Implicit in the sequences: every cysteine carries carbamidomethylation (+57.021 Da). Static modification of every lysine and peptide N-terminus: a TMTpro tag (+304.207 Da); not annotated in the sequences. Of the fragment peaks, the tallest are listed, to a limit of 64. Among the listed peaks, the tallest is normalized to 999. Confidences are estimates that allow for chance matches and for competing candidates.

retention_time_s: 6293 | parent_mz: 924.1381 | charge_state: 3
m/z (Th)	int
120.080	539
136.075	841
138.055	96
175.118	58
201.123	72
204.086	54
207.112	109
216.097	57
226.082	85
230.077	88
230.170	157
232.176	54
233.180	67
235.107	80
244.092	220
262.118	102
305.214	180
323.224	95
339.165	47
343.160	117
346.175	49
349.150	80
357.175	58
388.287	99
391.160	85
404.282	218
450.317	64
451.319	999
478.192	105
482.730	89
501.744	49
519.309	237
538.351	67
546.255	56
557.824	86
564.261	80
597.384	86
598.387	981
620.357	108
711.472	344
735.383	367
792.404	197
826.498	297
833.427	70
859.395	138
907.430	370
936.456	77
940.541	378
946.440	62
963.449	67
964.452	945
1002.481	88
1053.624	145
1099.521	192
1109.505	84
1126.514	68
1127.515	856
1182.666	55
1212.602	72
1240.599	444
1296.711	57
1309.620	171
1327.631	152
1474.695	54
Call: VDTDGN[Deamidated]GYISFNELNDLFK 99%
Modifications: deamidation on N6
Elemental formula: C112[13C]14H190N24[15N]4O41
Mass error: -2.5 ppm
Matched intensity: 86%
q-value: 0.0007
Protein match: Plastin-2 (LCP1, P13796)
Precursor neutral mass: 2769.392 Da
Fragment ions: 120.080 [F immonium]; 136.075 [Y immonium]; 201.123 [internal IS]; 207.112 [internal SF-CO]; 216.097 [internal NE-CO]; 226.082 [internal NE-H2O]; 230.077 [internal ND]; 235.107 [internal SF]; 244.092 [internal NE]; 262.118 [internal FN]; 305.214 [tag ion]; 339.165 [internal NEL-H2O]; 343.160 [internal LND]; 349.150 [internal SFN]; 357.175 [internal NEL]; 391.160 [internal FNE]; 404.282 [b1]; 451.319 [y1]; 478.192 [internal SFNE]; 519.309 [b2]; 598.387 [y2]; 620.357 [b3]; 711.472 [y3]; 735.383 [b4]; 792.404 [b5]; 826.498 [y4]; 907.430 [b6]; 936.456 [a7]; 940.541 [y5]; 946.440 [b7-H2O]; 964.452 [b7]; 1053.624 [y6]; 1099.521 [a8]; 1109.505 [b8-H2O]; 1127.515 [b8]; 1182.666 [y7]; 1212.602 [a9]; 1240.599 [b9]; 1296.711 [y8]; 1309.620 [b10-H2O]; 1327.631 [b10]; 1474.695 [b11]

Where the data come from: The sample comes from Homo sapiens. Protease used: trypsin. Acquisition details: instrument Orbitrap Exploris 480, fragmentation HCD.